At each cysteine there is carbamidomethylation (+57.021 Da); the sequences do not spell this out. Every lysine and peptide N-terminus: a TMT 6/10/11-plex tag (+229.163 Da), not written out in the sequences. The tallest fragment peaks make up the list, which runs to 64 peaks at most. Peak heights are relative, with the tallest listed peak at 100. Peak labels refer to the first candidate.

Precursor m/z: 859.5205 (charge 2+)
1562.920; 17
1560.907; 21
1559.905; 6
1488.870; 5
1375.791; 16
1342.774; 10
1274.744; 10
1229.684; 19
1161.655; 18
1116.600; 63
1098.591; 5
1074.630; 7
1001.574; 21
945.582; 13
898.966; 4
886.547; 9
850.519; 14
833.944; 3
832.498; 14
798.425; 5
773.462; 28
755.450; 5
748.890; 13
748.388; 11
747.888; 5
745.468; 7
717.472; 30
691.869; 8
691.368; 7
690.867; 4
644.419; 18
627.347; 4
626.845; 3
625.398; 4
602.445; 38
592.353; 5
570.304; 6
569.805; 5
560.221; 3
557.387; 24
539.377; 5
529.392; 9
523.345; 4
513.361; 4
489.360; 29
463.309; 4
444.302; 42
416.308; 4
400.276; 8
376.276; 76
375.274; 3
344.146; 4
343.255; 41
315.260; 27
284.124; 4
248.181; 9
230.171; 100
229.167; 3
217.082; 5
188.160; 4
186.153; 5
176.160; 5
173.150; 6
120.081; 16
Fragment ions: y1 (376.276), y2 (489.360), y3 (602.445), y4 (717.472), y5 (832.498), y6 (945.582), y7 (1074.630), y8 (1161.655), y9 (1274.744), y10 (1375.791), b1 (343.255), b2 (444.302), b3 (557.387), b4 (644.419), b5 (773.462), b6 (886.547), b7 (1001.574), b8 (1116.600), b9 (1229.684), b10 (1342.774), b3-H2O (539.377), b5-H2O (755.450), b8-H2O (1098.591), a1 (315.260), a2 (416.308), a3 (529.392), a5 (745.468), precursor-H2O^2 (850.519), internal SE (217.082), internal LDD (344.146), whole tag (230.171)
Putative peptide: LTLSELDDIIK
How sure: 99%
Next best: none found
Explained intensity: 77%; Backbone bonds with an ion: 10 of 10; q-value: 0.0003; Taxon: Homo sapiens; Observed mass: 1717.026 Da

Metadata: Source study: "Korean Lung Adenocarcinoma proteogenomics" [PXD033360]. Sample organism: Homo sapiens. Sample details: material: lung tissue; clinical group: never-smoker lung adenocarcinoma without EGFR or ALK alteration; extract: tryptic peptides, high-pH reversed-phase fraction, global proteome; fraction: 23. Proteins were subjected to digestion with trypsin. For these measurements the instrument was Q Exactive and fragmentation was done by HCD.